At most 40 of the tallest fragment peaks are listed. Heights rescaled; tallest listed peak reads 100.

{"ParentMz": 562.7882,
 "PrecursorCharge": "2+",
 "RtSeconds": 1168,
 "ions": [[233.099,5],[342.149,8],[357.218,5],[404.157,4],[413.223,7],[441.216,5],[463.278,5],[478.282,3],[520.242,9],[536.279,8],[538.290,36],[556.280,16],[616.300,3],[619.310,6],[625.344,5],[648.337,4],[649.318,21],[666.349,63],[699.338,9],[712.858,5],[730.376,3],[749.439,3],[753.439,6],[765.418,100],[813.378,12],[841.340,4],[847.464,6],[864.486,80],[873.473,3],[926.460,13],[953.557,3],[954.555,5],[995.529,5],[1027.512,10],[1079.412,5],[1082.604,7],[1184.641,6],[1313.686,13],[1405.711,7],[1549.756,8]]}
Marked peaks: 765.418 (y6), 864.486 (y7), 666.349 (y5), 538.290 (y4), 649.318 (y5-NH3), 520.242 (internal VQYE), 342.149 (b3-H2O), 847.464 (y7-NH3), 357.218 (y3-H2O), 995.529 (y8), 233.099 (a2), 441.216 (b4-H2O), 648.337 (y5-H2O)
Peptide matches:
#1 EMVVQYEVK (prob. 0.99)
Mods: none
Molecular formula: C50H81N11O16S
Calculated monoisotopic mass: 1123.5583 Da
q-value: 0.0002
Precursor neutral mass: 1123.562 Da
Order taken from the database: Y6-K9

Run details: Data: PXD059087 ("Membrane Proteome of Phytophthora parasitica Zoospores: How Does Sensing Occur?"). Derived from Phytophthora nicotianae. Sample conditions: material: zoospore flagella membrane fraction; time: zoospore stage; medium: V8 liquid medium, then 2% water agar for 7 days, zoospores released in water; extract: membrane-enriched (Mem-PER), SDS-PAGE gel band in-gel tryptic digest. The enzyme used for digestion was trypsin. Instrument of acquisition: timsTOF Pro.